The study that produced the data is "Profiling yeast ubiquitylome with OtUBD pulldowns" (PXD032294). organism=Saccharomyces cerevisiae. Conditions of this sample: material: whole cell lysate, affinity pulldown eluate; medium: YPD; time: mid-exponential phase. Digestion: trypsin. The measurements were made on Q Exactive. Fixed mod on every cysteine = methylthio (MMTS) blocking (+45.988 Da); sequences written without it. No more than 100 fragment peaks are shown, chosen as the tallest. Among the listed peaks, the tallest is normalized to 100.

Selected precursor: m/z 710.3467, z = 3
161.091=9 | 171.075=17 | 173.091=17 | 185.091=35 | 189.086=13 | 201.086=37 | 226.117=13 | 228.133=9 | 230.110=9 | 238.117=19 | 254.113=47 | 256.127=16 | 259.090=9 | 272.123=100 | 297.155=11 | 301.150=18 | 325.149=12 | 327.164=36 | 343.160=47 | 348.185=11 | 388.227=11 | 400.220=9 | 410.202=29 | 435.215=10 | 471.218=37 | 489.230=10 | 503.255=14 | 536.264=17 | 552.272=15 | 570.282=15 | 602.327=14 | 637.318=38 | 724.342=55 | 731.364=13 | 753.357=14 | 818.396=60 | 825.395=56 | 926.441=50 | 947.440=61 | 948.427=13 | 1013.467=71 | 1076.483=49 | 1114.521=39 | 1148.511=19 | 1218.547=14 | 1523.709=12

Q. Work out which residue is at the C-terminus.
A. Lysine, symbol K.

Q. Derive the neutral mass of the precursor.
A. Result 2128.018 Da; calc: (m/z − 1.00728) × 3.

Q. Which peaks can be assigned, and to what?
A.
348.185,y3
435.215,y4
536.264,y5
637.318,y6
724.342,y7
825.395,y8
926.441,y9
1013.467,y10
1114.521,y11
189.086,b2
489.230,b6
1523.709,y16-18
171.075,b2-18
272.123,b3-18
343.160,b4-18
471.218,b6-18
570.282,b7-18
161.091,a2
173.091,internal TA
185.091,internal PS
228.133,internal GAV
230.110,internal TAG
238.117,internal PSA-18
256.127,internal PSA
301.150,internal TAGA
327.164,internal PSAA

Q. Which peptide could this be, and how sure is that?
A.
1. STTAGAVPSAATTSTTSTTSNSK, 99%

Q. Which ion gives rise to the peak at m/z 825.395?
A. The signal at m/z 825.395 corresponds to y8, namely the last 8 residues (TSTTSNSK), charge 1+.

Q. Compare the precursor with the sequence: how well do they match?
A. Taking 710.3450 as the calculated m/z, the error equals +2.4 ppm.

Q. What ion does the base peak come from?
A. That peak, m/z 272.123, is b3-18: the first 3 residues (STT), charge 1+ after loss of water.

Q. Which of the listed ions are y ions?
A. y3, y4, y5, y6, y7, y8, y9, y10 and y11.